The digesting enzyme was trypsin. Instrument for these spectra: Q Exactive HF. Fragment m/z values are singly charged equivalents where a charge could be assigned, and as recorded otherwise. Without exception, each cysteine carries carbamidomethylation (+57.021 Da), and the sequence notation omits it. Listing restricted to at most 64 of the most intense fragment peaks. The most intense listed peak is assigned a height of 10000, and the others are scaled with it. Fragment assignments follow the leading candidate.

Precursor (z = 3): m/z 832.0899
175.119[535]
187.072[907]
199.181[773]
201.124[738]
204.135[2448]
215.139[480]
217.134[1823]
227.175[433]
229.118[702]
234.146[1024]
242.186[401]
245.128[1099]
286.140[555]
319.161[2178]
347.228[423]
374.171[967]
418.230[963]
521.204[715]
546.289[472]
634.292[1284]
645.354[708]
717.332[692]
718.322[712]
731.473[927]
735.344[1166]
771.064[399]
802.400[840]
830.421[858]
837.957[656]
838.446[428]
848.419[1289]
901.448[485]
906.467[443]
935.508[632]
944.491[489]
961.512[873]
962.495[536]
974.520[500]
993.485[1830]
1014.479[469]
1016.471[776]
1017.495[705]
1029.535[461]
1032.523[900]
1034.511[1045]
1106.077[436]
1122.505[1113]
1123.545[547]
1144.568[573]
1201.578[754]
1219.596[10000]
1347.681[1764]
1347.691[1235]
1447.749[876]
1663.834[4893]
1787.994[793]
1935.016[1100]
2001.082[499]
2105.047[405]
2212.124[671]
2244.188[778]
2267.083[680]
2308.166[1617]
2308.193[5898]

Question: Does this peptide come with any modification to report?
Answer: Yes, this peptide has oxidation on M6 and deamidation on N20.

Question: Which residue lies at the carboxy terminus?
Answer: K = lysine.

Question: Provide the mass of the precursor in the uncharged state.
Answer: Using (m/z − 1.00728) × 3, the mass is 2493.248 Da.

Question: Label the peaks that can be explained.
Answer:
y_11	1219.596
y_20	2308.193
y_2	204.135
y_3	319.161
int(PF-CO)	217.134
int(PFEM(ox)L)	634.292
y_12	1347.691
int(PFEM(ox)LT)	735.344
y_17	1935.016
int(PF)	245.128
int(EPF)	374.171
y_4	418.230
b_2	187.072
y_16	1787.994
y_20-CH4SO	2244.188
b_9-H2O	1016.471
int(II-CO)	199.181
y_11-H2O	1201.578
int(PFEM(ox))	521.204
y_6	645.354
y_15^2	837.957
int(LT)	215.139
y_5	546.289
y_19^2	1106.077
int(II)	227.175
int(IK)	242.186

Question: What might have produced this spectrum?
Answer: GEPFEM(ox)LTIIKPEGYQVQVN(deam)GK
Confidence in the match: 0.98

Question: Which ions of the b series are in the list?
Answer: b2.

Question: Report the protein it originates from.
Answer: Si:dkey-151j17.4 (lgals4, A0A0R4II06), residues 467 to 488.